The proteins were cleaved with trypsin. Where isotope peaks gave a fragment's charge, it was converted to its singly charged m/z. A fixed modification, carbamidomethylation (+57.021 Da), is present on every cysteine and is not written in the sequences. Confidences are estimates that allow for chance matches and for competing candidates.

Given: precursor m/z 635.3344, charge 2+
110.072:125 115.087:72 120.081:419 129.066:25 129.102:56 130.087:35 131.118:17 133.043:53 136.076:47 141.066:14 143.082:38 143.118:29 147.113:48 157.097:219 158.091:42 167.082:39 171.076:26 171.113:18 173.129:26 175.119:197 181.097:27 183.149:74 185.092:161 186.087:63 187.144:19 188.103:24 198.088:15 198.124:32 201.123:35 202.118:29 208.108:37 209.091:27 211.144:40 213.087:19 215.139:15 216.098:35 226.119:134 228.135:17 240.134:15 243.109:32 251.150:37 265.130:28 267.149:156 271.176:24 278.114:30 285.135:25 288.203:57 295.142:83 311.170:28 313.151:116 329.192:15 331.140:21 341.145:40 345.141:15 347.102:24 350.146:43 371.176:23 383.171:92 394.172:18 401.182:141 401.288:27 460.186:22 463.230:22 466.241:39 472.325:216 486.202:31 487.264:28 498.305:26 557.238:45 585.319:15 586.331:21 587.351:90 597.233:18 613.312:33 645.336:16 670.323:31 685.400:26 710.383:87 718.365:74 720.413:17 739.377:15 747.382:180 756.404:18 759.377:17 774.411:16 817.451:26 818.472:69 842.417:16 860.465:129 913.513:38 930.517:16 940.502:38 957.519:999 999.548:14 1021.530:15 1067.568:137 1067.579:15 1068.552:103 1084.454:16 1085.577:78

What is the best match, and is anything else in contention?
SPQPLCDAILR
Confidence: 0.99

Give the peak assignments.
133.043 → imm(C(cam))
157.097 → a2
158.091 → y1-17
167.082 → b2-18
175.119 → y1
183.149 → internal PL-28
185.092 → b2
198.124 → internal PQ-28
211.144 → internal PL
226.119 → internal PQ
271.176 → y2-17
288.203 → y2
295.142 → b3-18
313.151 → b3
347.102 → internal CDA
371.176 → internal PLC
401.288 → y3
460.186 → internal LCDA
472.325 → y4
486.202 → internal PLCD
557.238 → internal PLCDA
587.351 → y5
670.323 → internal PLCDAI
747.382 → y6
860.465 → y7
957.519 → y8
1067.568 → y9-18
1068.552 → y9-17
1085.577 → y9

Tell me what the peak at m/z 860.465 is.
The ion at m/z 860.465 is y7, corresponding to the last 7 residues (LCDAILR), charge 1+.

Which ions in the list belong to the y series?
y1, y2, y3, y4, y5, y6, y7, y8 and y9.

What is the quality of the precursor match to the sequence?
With a calculated m/z of 635.3346, the error comes to -0.4 ppm.